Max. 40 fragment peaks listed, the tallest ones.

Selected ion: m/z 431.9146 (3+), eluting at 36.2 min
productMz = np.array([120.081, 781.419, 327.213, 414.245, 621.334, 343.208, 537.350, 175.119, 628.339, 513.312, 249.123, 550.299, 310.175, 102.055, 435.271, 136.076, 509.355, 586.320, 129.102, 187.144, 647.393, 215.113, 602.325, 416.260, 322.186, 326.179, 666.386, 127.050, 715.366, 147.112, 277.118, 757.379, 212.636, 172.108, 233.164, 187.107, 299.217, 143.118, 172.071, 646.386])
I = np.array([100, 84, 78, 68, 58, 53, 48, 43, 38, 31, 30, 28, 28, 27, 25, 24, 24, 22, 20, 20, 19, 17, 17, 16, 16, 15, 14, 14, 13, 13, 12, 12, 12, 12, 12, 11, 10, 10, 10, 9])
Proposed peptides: {"RGLPLEDVAPAR": 0.99}
Mods: none | Formula: C56H96N18O17 | Mass error: +1.5 ppm | Matched intensity: 51% | Species: Amycolatopsis mediterranei | Observed mass: 1292.722 Da
Identified fragments: 102.055 -> imm E; 172.108 -> y3++; 175.119 -> y1+; 212.636 -> b4++; 299.217 -> a3+; 326.179 -> y3-NH3+; 327.213 -> b3+; 343.208 -> y3+; 414.245 -> y4+; 509.355 -> a5+; 513.312 -> y5+; 537.350 -> b5+; 628.339 -> y6+; 666.386 -> b6+; 757.379 -> y7+; 781.419 -> b7+

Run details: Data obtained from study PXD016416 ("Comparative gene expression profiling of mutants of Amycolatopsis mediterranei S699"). Sample from Amycolatopsis mediterranei S699. Conditions of this sample: material: cells. Enzymatic digestion was performed using trypsin. Source instrument: Q Exactive.